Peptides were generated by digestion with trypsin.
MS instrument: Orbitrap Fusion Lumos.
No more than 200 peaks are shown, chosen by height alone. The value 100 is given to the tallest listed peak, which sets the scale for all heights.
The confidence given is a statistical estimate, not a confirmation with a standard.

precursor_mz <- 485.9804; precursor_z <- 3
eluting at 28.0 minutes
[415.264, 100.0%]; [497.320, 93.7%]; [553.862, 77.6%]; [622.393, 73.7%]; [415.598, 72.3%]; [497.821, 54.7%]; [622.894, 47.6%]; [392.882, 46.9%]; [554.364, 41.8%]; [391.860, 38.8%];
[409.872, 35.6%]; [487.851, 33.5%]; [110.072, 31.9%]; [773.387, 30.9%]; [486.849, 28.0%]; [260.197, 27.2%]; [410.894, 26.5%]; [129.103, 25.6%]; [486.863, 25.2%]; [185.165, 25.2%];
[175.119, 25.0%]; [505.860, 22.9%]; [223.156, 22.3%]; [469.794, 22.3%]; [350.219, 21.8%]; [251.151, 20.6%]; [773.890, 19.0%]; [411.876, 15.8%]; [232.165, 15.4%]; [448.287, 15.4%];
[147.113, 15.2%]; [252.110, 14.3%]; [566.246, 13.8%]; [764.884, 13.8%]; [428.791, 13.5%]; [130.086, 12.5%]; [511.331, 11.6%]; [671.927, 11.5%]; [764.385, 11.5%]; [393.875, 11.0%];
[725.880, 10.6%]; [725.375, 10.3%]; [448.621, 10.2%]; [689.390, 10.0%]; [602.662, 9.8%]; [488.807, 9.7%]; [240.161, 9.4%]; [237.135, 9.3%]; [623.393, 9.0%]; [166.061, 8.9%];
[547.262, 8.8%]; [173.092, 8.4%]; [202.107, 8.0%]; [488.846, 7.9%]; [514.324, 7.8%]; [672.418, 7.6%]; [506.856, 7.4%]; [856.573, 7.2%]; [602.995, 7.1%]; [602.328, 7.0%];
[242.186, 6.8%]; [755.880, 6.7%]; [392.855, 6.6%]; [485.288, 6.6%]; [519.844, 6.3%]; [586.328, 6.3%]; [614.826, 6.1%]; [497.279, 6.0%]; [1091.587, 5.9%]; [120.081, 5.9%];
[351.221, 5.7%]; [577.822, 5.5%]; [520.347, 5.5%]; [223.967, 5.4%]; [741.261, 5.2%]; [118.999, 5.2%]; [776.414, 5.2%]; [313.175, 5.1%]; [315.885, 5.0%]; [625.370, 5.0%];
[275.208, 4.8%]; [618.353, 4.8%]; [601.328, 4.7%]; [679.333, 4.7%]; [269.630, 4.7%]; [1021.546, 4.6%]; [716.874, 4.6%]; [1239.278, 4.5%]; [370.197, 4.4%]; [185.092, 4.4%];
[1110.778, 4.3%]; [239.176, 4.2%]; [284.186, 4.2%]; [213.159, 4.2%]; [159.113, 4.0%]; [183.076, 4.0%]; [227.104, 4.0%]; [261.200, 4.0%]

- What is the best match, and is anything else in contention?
  1) IVHIHSVIILRR: 0.99

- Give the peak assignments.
  y1: 175.119
y7: 856.573
y7++: 428.791
y8++: 497.320
y9++: 553.862
y10++: 622.393
y10+++: 415.264
y11++: 671.927
y11+++: 448.287
b2: 213.159
b3: 350.219
y8-NH3++: 488.807
a2: 185.165
imm. H: 110.072
b3 M+1: 351.221
y10+++ M+1: 415.598
y11+++ M+1: 448.621
y8++ M+1: 497.821
y9++ M+1: 554.364
y10++ M+1: 622.894
y10++ M+2: 623.393